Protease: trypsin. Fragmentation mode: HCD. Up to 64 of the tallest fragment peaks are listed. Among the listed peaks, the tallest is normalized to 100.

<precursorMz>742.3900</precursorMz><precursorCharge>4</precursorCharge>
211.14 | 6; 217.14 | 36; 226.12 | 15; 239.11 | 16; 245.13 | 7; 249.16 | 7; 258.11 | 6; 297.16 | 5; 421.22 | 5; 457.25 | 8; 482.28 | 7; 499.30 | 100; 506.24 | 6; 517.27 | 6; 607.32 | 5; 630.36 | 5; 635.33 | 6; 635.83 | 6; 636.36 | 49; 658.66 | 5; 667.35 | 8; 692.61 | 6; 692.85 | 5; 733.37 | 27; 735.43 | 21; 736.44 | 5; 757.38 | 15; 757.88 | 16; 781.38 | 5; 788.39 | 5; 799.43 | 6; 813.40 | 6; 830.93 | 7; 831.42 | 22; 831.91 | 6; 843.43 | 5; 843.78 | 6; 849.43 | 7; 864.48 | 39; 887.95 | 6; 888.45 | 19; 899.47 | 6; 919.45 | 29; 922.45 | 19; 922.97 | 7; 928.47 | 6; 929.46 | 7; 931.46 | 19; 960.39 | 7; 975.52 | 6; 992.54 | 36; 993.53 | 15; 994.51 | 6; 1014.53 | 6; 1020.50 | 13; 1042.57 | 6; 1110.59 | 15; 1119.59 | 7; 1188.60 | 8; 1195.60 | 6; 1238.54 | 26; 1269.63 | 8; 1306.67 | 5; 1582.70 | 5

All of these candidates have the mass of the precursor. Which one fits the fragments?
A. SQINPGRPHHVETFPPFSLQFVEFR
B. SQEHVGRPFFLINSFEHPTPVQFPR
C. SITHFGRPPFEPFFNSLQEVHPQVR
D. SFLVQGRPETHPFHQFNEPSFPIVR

C

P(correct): 90%
Assignments:
int. PQ	226.12
int. TH	239.11
int. PF	245.13
int. QE	258.11
b4-H2O	421.22
y4-NH3	482.28
y4	499.30
int. PFFN	506.24
b11 2+	635.33
b11 2+ M+1	635.83
y5	636.36
y16 3+	658.66
y6	735.43
b13 2+	757.38
b13 2+ M+1	757.88
b7	799.43
b14 2+	830.93
y21 3+	843.43
y14 2+	849.43
y7	864.48
b15 2+	887.95
b16-H2O 2+	922.45
b16 2+	931.46
b9-H2O	975.52
y8	992.54
b9	993.53
b11	1269.63
y11	1306.67